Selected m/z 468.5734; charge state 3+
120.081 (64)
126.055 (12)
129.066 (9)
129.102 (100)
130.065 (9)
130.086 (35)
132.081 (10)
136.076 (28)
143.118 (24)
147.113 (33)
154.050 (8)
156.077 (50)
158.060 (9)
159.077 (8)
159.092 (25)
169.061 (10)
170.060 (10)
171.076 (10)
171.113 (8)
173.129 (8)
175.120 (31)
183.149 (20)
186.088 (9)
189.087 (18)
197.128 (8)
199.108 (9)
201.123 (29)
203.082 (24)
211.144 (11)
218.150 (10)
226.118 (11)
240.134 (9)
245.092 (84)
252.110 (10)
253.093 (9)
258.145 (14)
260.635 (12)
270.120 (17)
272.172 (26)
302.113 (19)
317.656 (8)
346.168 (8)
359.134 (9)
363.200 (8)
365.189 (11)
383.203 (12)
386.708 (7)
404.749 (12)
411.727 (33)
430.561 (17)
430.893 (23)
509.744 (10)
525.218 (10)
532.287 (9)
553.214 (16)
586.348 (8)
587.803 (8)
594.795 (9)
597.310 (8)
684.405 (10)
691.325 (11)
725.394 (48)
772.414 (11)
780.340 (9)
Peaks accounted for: 175.120 y1, 272.172 y2, 586.348 y4, 772.414 y6, 386.708 y6^2, 532.287 y8^2, 430.561 y10^3, 587.803 y9-H2O^2, 136.076 imm. Y, 159.092 imm. W, 430.893 y10^3+i
Likeliest peptide: NPEYKGEWKPR
Confidence: weak, 60%

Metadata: Taxonomy: Mus musculus. Sample conditions: material: kidney mitochondrial membranes; genotype: Ndufs4 knockout (-/-); health: Leigh syndrome model; time: age 4-5 weeks. For digestion, trypsin was used. Instrument: Q Exactive HF (fragmentation by HCD).